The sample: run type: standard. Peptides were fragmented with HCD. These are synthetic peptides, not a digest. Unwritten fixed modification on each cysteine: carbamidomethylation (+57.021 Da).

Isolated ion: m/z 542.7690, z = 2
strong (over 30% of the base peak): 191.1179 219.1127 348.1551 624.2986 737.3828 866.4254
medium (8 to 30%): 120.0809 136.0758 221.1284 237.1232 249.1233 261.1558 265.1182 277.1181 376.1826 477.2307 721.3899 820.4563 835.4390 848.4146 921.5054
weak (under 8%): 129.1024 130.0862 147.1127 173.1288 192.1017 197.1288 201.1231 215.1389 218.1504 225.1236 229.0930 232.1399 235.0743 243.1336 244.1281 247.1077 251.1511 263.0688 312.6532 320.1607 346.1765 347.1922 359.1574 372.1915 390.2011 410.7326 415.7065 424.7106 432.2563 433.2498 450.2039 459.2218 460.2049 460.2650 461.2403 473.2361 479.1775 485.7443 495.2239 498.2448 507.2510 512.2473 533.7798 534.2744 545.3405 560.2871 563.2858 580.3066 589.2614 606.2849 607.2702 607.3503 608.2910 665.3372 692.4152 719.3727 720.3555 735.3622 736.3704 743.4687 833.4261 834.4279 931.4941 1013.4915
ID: AFEIFTDNK
Match confidence: confident, 99%
Next best: none close
Mods: none; Calculated mass: 1083.5237 Da; Precursor error: -0.2 ppm; Observed mass: 1083.523 Da; Residues the ladder does not order: none
Fragment assignments: 191.12 = a2; 866.43 = y7; 624.30 = y5; 219.11 = b2; 737.38 = y6; 348.16 = b3; 120.08 = F immonium; 477.23 = y4; 261.16 = y2; 221.13 = internal FT-CO; 848.41 = y7-H2O; 249.12 = internal FT; 376.18 = y3; 277.12 = internal FE; 461.24 = b4; 507.25 = y8(2+); 312.65 = y5(2+); 129.10 = y1-H2O; 606.28 = y5-H2O; 215.14 = internal EI-CO; 147.11 = y1; 243.13 = internal EI; 390.20 = internal FEI; 1013.49 = y8; 460.20 = y4-NH3; 372.19 = internal FEI-H2O; 607.27 = y5-NH3; 720.36 = y6-NH3; 320.16 = a3; 719.37 = y6-H2O; 498.24 = y8-H2O(2+); 244.13 = y2-NH3; 424.71 = y7-H2O(2+); 459.22 = y4-H2O; 359.16 = y3-NH3; 225.12 = internal EI-H2O; 130.09 = y1-NH3
Probable second peptide in the scan: YTVNFLEAK (2+, m/z 542.79): 218.15 = y2; 265.12 = b2; 347.19 = y3; 721.39 = y6; 820.46 = y7; 921.51 = y8